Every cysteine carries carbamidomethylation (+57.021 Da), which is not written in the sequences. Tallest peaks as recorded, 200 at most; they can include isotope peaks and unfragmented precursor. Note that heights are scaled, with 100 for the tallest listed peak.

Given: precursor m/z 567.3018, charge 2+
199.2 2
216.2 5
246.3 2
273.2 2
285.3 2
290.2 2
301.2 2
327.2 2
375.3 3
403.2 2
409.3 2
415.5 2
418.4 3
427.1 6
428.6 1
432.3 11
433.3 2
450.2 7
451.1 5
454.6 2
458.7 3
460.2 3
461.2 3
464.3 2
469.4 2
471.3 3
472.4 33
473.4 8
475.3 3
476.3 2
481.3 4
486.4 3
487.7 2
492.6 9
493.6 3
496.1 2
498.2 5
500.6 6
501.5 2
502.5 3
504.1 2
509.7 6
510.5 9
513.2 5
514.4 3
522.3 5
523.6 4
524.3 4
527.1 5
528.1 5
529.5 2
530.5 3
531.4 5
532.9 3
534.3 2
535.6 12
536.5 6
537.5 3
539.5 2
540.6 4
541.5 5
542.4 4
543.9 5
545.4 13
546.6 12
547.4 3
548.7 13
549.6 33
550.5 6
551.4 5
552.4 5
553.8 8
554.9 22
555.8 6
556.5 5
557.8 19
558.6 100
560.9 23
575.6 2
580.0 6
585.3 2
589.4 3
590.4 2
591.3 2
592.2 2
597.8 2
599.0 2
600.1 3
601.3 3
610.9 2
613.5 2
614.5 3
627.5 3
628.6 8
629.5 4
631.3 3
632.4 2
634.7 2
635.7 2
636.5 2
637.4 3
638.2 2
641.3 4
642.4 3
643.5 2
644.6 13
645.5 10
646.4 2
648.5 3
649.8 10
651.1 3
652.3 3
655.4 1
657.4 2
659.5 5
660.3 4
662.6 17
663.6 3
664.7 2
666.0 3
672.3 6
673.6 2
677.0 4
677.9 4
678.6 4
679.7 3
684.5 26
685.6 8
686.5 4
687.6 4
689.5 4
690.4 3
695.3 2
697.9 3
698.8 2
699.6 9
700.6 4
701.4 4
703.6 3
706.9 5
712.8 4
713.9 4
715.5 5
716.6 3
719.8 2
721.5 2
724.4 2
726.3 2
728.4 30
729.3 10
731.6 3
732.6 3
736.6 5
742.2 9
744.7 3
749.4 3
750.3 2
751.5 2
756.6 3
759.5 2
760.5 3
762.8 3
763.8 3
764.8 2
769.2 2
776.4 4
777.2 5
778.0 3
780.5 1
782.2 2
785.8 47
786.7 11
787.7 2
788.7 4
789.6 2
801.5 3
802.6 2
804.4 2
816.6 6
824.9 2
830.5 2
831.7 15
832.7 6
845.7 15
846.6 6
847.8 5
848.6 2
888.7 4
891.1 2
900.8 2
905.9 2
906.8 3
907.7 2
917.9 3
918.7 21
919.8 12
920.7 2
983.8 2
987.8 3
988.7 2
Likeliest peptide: NTSFIVPEAR
Confidence: almost certain
Calculated monoisotopic mass: 1132.5877 Da
Share of listed intensity explained: 26%
Bonds covered: 7 of 9
Protein match: CENP-V/GFA domain-containing protein (SELMODRAFT_119985, D8RMT3)
Observed mass: 1132.589 Da
Assigned peaks: b2-NH3 at 199.2, b2 at 216.2, y2 at 246.3, y3 at 375.3, b4-H2O at 432.3, y4 at 472.4, y4+i at 473.4, y9^2 at 510.5, b5-H2O at 545.4, p-H2O^2 at 558.6, b6 at 662.6, b6+i at 663.6, y6 at 684.5, y6+i at 685.6, y7 at 831.7, y7+i at 832.7, y8 at 918.7, y8+i at 919.8

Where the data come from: The origin of the sample is Selaginella moellendorffii. The sample: run type: fraction series; material: green tissue; extract: native protein extract, size exclusion chromatography; fraction: SEC fraction 30. Digestion was done with trypsin. Acquisition was done on Orbitrap Fusion Lumos. The fragment scans are low resolution (about ±0.5 m/z).